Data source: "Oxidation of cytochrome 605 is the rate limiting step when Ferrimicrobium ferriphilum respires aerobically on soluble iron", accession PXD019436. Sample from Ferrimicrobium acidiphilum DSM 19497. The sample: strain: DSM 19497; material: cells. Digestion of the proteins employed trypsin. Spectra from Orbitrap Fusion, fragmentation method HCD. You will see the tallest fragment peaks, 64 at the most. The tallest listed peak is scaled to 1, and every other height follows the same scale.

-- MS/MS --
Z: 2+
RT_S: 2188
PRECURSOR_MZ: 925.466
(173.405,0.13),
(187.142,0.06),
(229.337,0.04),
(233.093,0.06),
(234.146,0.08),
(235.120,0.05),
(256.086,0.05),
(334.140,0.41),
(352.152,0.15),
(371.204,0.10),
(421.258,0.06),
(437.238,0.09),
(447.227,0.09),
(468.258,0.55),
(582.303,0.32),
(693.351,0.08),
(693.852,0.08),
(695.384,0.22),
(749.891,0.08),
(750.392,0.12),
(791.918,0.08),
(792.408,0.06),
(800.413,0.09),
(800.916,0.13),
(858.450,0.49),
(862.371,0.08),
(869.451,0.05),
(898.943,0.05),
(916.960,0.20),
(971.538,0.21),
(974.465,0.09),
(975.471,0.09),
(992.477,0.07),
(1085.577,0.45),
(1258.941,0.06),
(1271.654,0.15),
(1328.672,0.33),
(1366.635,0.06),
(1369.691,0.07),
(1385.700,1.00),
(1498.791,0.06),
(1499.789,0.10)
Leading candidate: YSTIGGWNLYINPHSK
Certainty: almost certain
Competing matches: -
Mods: none
Molecular formula: C86H124N22O24
Calculated mass: 1848.9159 Da
Explained intensity: 88%
Source protein: Putative ABC transporter-binding protein (FEAC_27220, A0A0D8FQH5)
Neutral mass: 1848.917 Da
Specificity: one end was not made by the enzyme
Marked peaks: 1385.700 (y12); 468.258 (y4); 858.450 (y7); 1085.577 (y9); 334.140 (b3-H2O); 1328.672 (y11); 582.303 (y5); 695.384 (y6); 971.538 (y8); 916.960 (precursor-NH3++); 352.152 (b3); 1271.654 (y10); 800.916 (y14++ iso1); 750.392 (y13++ iso1); 371.204 (y3); 1499.789 (y13 iso1); 975.471 (b9-NH3); 447.227 (b4-H2O); 800.413 (y14++); 974.465 (b9-H2O); 749.891 (y13++); 791.918 (y14-NH3++); 693.852 (y12++ iso1); 234.146 (y2); 693.351 (y12++); 862.371 (b8-NH3); 992.477 (b9); 233.093 (b2-H2O); 1498.791 (y13); 235.120 (internal PH)